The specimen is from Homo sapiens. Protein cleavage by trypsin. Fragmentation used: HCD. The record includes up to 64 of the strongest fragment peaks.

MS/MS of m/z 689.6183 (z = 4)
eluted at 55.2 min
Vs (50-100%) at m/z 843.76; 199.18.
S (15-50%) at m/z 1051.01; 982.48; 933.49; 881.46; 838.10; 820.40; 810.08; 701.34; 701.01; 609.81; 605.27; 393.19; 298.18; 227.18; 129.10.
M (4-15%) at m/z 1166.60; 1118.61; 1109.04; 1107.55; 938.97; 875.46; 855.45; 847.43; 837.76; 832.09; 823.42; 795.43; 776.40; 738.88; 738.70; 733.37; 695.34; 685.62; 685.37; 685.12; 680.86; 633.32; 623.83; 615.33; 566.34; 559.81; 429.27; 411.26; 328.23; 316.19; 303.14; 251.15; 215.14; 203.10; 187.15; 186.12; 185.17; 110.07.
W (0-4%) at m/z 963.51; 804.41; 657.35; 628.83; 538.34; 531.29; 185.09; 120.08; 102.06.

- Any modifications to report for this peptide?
  Negative.

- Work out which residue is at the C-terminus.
  R (arginine).

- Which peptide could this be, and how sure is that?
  {"LLTTILHSDGDLTEQGKISKPDMSR": 0.99}

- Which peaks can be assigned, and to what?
  393.19 is y3, 605.27 is y5, 303.14 is y5^2+, 733.37 is y6, 820.40 is y7, 933.49 is y8, 531.29 is y9^2+, 1118.61 is y10, 559.81 is y10^2+, 623.83 is y11^2+, 738.88 is y13^2+, 795.43 is y14^2+, 881.46 is y16^2+, 938.97 is y17^2+, 982.48 is y18^2+, 1051.01 is y19^2+, 701.01 is y19^3+, 1107.55 is y20^2+, 738.70 is y20^3+, 776.40 is y21^3+, 810.08 is y22^3+, 843.76 is y23^3+, 227.18 is b2, 328.23 is b3, 429.27 is b4, 1166.60 is b11, 832.09 is b23^3+, 615.33 is y11-NH3^2+, 411.26 is b4-H2O, 199.18 is a2, 685.12 is precursor-H2O^4+, 685.37 is precursor-NH3^4+, 185.09 is internal-TT-H2O, 186.12 is internal-GK, 187.15 is internal-LT-CO, 203.10 is internal-TT, 215.14 is internal-LT, 251.15 is internal-LH, 298.18 is internal-LTT-H2O, 316.19 is internal-LTT, 102.06 is imm E, 110.07 is imm H, 685.62 is precursor-NH3^4+ isotope, 701.34 is y19^3+ isotope

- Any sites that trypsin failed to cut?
  It contains 1, located after K17.